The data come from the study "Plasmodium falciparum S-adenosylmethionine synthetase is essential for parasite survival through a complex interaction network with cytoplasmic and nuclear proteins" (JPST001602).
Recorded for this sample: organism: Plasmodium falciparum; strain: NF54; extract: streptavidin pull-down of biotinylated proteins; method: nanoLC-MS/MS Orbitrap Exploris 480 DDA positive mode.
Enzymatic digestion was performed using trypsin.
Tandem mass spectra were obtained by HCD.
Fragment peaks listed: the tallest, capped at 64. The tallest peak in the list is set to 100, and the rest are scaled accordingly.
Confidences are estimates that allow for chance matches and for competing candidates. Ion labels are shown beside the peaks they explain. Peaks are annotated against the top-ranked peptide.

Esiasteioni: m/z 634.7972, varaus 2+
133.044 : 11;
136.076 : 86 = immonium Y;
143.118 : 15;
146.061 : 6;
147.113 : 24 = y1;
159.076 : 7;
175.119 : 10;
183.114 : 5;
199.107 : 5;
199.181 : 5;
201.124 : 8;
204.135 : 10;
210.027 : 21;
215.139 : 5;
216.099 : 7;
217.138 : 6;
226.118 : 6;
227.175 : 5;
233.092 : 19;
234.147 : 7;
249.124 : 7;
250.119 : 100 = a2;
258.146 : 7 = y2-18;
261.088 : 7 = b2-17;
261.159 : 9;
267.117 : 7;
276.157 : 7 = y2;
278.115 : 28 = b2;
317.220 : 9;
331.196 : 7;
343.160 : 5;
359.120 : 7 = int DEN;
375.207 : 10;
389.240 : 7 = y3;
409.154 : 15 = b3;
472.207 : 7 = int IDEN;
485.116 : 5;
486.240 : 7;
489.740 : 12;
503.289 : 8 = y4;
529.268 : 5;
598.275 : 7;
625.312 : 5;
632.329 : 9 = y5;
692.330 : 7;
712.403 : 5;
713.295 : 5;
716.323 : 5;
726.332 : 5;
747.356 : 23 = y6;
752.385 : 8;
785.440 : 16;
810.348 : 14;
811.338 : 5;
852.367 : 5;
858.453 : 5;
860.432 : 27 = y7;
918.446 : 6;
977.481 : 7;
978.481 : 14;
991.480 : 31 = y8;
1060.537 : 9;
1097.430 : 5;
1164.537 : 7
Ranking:
  NYMIDENLEK, probability 99%
Mass error: +3.5 ppm; Cleavages seen: 8 of 9; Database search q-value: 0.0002; Measured neutral mass: 1267.580 Da; Stretches of unproven order: N1-Y2